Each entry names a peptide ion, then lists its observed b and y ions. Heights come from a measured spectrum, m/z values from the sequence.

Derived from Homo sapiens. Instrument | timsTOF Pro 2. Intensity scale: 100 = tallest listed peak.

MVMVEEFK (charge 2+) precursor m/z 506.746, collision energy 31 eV
231.116 [55] = b2
294.181 [53] = y2
362.157 [45] = b3
423.224 [47] = y3
552.266 [100] = y4
590.268 [58] = b5
651.335 [44] = y5
782.375 [33] = y6
881.444 [75] = y7

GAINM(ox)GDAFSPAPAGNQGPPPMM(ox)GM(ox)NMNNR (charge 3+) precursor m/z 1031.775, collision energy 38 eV
534.245 [23] = y4
648.288 [87] = y5
675.277 [44] = b7
711.293 [95] = y12++
739.804 [100] = y13++
746.314 [59] = b8
795.324 [48] = y6
852.345 [58] = y7
860.855 [79] = y15++
889.365 [37] = y16++
893.382 [58] = b9
973.410 [82] = y18++
980.414 [98] = b10
999.380 [48] = y8
1057.455 [30] = y20++
1148.504 [61] = b12
1227.474 [45] = y10
1296.048 [73] = y25++
1316.594 [43] = b14
1369.566 [91] = y26++

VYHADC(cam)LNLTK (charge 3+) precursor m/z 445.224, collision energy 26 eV
361.245 [29] = y3
400.198 [48] = b3
471.235 [57] = b4
475.287 [46] = y4
487.213 [53] = b8++
536.266 [48] = y9++
586.262 [25] = b5
588.372 [37] = y5
617.798 [56] = y10++
746.293 [100] = b6
748.402 [16] = y6
859.377 [52] = b7
934.466 [41] = y8
973.420 [38] = b8
1071.525 [35] = y9

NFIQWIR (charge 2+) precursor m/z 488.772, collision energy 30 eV
262.119 [93] = b2
288.203 [39] = y2
375.203 [47] = b3
474.282 [40] = y3
602.341 [100] = y4
715.425 [67] = y5
862.493 [28] = y6

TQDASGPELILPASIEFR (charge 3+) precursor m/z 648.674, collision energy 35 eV
410.222 [70] = y7++
416.178 [16] = b4
451.230 [40] = y3
466.764 [33] = y8++
503.210 [23] = b5
560.231 [38] = b6
564.314 [40] = y4
651.346 [26] = y5
657.284 [21] = b7
722.383 [34] = y6
786.326 [15] = b8
819.436 [100] = y7
899.411 [41] = b9
932.520 [33] = y8
1012.495 [41] = b10
1287.731 [12] = y11

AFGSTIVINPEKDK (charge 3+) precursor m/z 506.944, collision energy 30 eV
262.140 [22] = y2
276.134 [52] = b3
390.235 [46] = y3
464.214 [35] = b5
519.277 [53] = y4
577.298 [44] = b6
578.832 [54] = y10++
616.330 [78] = y5
650.859 [100] = y12++
676.366 [9] = b7
724.393 [40] = y13++
730.373 [57] = y6
843.457 [43] = y7
942.525 [28] = y8
1055.609 [18] = y9